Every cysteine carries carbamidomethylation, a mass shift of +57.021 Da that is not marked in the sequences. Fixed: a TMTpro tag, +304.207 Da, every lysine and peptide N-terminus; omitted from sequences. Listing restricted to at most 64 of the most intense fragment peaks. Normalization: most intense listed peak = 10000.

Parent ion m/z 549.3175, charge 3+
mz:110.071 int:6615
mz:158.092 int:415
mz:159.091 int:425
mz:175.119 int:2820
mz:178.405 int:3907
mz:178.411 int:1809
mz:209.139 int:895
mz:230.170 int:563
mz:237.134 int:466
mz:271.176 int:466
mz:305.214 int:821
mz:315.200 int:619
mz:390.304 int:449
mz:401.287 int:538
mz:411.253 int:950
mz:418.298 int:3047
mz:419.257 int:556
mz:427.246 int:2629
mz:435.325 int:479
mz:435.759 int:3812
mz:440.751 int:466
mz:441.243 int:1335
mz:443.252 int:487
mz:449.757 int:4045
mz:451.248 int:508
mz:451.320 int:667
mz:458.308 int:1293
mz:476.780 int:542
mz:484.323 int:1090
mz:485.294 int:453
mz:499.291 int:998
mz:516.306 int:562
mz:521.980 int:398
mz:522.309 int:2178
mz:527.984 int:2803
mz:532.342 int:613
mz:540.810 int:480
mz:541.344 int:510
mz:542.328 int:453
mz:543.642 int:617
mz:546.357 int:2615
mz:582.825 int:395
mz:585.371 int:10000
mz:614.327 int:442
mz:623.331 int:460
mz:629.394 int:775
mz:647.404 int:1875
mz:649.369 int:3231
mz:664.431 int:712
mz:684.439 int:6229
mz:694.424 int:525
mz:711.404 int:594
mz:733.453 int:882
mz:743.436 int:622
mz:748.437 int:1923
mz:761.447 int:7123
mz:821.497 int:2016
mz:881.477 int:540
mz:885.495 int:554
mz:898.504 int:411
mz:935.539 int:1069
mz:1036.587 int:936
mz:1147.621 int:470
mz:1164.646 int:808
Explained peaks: [(175.119, "y1"), (401.287, "y3"), (649.369, "y5"), (748.437, "y6"), (885.495, "y7"), (443.252, "y7(2+)"), (418.298, "b1"), (546.357, "b2"), (647.404, "b3"), (761.447, "b4"), (898.504, "b5"), (449.757, "b5(2+)"), (499.291, "b6(2+)"), (623.331, "b8(2+)"), (158.092, "y1-NH3"), (271.176, "y2-NH3"), (484.323, "y4-CH4SO"), (585.371, "y5-CH4SO"), (684.439, "y6-CH4SO"), (821.497, "y7-CH4SO"), (411.253, "y7-CH4SO(2+)"), (935.539, "y8-CH4SO"), (1036.587, "y9-CH4SO"), (1164.646, "y10-CH4SO"), (629.394, "b3-H2O"), (743.436, "b4-H2O"), (881.477, "b5-NH3"), (440.751, "b5-H2O(2+)"), (441.243, "b5-NH3(2+)"), (540.810, "b7-H2O(2+)"), (614.327, "b8-H2O(2+)"), (390.304, "a1"), (733.453, "a4"), (527.984, "precursor-CH4SO(3+)"), (543.642, "precursor-NH3(3+)"), (209.139, "HV-CO internal"), (237.134, "HV internal"), (110.071, "immonium H"), (305.214, "whole tag")]
Sequence: LQTNHVTM(ox)LLR (99%)
Chemical formula: C65[13C]7H125N19[15N]2O20S; Calculated monoisotopic mass: 1644.9306 Da; Share of listed intensity explained: 74%; Bonds covered: 8 of 10; Protein match: Ribosome quality control complex subunit NEMF (NEMF, O60524); Species: Homo sapiens

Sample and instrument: The biological source of the sample is Homo sapiens. Protein cleavage by trypsin. Spectra were recorded on Orbitrap Fusion Lumos using HCD fragmentation.